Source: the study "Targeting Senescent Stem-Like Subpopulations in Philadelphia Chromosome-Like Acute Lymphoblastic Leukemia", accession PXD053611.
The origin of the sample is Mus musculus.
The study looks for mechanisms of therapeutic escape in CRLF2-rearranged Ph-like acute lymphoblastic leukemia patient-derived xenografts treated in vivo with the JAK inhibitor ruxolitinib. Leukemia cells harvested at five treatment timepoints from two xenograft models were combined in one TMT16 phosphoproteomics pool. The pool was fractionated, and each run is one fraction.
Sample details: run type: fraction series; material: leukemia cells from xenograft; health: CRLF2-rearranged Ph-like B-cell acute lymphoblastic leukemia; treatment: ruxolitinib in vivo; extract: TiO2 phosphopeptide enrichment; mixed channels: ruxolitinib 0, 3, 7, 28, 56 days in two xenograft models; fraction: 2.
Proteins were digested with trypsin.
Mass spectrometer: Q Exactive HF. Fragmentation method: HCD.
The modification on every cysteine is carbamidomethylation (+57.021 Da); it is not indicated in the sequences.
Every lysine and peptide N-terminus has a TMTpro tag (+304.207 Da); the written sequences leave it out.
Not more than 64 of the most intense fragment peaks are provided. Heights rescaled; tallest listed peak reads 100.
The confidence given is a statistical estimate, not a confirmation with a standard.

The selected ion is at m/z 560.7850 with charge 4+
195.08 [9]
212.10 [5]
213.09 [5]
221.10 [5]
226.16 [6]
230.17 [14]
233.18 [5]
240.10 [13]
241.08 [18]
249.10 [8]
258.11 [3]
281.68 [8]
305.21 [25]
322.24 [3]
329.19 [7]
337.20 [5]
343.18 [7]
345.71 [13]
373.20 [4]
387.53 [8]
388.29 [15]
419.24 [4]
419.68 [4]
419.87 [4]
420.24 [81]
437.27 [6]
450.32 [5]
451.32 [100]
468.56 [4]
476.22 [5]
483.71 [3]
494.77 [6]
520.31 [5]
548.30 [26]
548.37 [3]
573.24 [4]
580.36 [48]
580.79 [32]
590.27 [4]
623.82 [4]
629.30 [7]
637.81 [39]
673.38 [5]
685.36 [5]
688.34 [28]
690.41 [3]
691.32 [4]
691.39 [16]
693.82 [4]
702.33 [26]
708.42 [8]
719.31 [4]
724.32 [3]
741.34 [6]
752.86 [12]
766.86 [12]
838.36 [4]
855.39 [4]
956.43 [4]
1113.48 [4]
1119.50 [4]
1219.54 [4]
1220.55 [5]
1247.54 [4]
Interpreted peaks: y1 at 451.32 | y1^2 at 226.16 | y2 at 580.36 | y3 at 708.42 | y4^2 at 419.24 | b1 at 420.24 | b2 at 548.30 | b3 at 685.36 | b3^2 at 343.18 | b5^2 at 494.77 | b7^2 at 580.79 | b7^3 at 387.53 | b8^2 at 637.81 | b9^2 at 702.33 | b9^3 at 468.56 | b10^2 at 766.86 | y2-H2O^2 at 281.68 | y3-H2O at 690.41 | y3-NH3 at 691.39 | y3-H2O^2 at 345.71 | b8-NH3^2 at 629.30 | b9-NH3^2 at 693.82 | a2 at 520.31 | internal EQ-H2O at 240.10 | internal EQ at 258.11 | internal FRGD at 476.22 | whole tag at 305.21
Peptide call: DQHFRGDNEEQEK
Reliability: 99%
Alternatives: none found
Error: -0.3 ppm; Intensity explained: 69%; Bond coverage: 10 of 12; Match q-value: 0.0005; Protein match: Nuclear cap-binding protein subunit 2 (Ncbp2, Q9CQ49); Protein positions: 22-34; Precursor neutral mass: 2239.111 Da; Residues whose order the peaks leave open: F4-R5, G6-D7